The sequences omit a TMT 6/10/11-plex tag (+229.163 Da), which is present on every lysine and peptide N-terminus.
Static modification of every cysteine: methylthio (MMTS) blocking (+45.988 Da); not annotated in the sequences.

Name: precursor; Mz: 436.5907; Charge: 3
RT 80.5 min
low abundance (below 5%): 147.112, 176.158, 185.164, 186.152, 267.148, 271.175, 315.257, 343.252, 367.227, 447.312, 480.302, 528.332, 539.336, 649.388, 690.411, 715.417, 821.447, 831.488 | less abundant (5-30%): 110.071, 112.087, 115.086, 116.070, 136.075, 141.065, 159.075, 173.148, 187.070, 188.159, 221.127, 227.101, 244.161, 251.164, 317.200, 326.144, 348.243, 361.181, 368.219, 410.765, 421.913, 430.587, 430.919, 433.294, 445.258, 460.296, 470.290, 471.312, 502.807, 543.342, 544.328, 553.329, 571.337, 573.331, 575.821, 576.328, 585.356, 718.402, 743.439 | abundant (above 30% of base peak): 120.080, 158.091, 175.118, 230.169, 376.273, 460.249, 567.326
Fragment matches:
- y1 +R, 175.118
- y3 +GE, 361.181
- y4 +V, 460.249
- y5 +L, 573.331
- y7 +TF, 821.447
- b2(2+) +TR, 244.161
- b4(2+) +TF, 368.219
- b7(2+) +LVG, 502.807
- b8(2+) +E, 567.326
- y1-NH3, 158.091
- b2-NH3, 470.290
- b3-NH3, 571.337
- b4-NH3, 718.402
- b5-NH3, 831.488
- prec-H2O(3+), 430.587
- prec-NH3(3+), 430.919
- GE-CO internal, 159.075
- GE internal, 187.070
- immonium R-NH3, 112.087
- immonium F, 120.080
- intact tag, 230.169
Rank 1: TRTFLVGER, very strong
Mods: only the fixed ones | Molecular formula: C55[13C]4H99N16[15N]O16 | Cleavages seen: 6 of 8 | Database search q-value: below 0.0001 | Observed mass: 1306.750 Da | Order not shown by the fragments: T1-R2, T3-F4

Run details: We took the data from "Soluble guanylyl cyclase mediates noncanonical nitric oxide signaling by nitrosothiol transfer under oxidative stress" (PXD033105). The study's record names Mus musculus and Rattus norvegicus. Proteolysis was carried out with trypsin. Spectra from Q Exactive HF.